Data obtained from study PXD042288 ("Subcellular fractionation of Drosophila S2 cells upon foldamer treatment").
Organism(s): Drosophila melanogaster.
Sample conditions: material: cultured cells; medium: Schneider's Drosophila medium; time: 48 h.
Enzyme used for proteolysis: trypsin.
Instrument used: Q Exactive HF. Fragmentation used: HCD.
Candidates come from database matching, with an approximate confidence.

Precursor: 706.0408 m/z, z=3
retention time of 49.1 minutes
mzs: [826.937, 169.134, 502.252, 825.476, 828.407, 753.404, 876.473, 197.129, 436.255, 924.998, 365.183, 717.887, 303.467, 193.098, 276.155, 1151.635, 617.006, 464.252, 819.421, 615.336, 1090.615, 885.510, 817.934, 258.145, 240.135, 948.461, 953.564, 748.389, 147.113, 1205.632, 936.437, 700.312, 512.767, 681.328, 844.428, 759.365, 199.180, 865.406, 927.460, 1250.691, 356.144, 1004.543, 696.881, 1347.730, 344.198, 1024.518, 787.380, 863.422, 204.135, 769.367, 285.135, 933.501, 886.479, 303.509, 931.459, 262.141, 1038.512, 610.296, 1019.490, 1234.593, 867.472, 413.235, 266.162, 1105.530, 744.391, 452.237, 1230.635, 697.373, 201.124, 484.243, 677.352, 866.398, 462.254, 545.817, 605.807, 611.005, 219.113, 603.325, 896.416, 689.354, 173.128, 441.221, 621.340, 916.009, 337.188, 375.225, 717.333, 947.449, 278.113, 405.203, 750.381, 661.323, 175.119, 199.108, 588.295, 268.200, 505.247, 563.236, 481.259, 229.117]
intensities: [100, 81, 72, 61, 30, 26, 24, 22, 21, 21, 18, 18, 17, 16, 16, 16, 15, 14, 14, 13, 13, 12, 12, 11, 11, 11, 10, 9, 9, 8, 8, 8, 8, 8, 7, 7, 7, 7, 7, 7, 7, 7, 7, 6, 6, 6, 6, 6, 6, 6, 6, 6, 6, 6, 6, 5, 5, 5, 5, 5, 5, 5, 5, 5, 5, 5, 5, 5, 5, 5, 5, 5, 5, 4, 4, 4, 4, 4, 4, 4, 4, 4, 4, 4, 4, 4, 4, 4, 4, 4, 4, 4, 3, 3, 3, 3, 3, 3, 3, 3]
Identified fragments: y1 +K = 147.113; y2 +E = 276.155; y3 +E = 405.203; y4 +P = 502.252; y5 +L = 615.336; y7 +PI = 825.476; y7^2+ = 413.235; y8 +K = 953.564; y9 +H = 1090.615; y9^2+ = 545.817; y10 +D = 1205.632; y10^2+ = 603.325; y12^2+ +TQ = 717.887; y13^2+ +A = 753.404; y14^2+ +F = 826.937; y15^2+ +V = 876.473; y16^2+ +P = 924.998; b4 = 365.183; b5 +V = 464.252; y2-18 = 258.145; y4-18 = 484.243; y13-18^2+ = 744.391; y14-18^2+ = 817.934; y15-18^2+ = 867.472; y16-18^2+ = 916.009; a3 = 240.135; a4 = 337.188; a5 = 436.255; int. VP-28 = 169.134; int. VP = 197.129; int. FA = 219.113; int. HK = 266.162; int. PVF = 344.198; int. PEE = 356.144
Peptide call: (pyro)-QGVPVFATQDHKPILPEEK, probability 0.99
PTMs: cyclisation to pyroglutamate on the N-terminus | Molecular formula: C97H150N24O29 | Calculated mass: 2115.1001 Da | Error: +0.2 ppm | Share of listed intensity explained: 60% | Cleavages seen: 14 of 18 | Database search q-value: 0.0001 | Order not shown by the fragments: Q1-V3, T8-Q9, P13-I14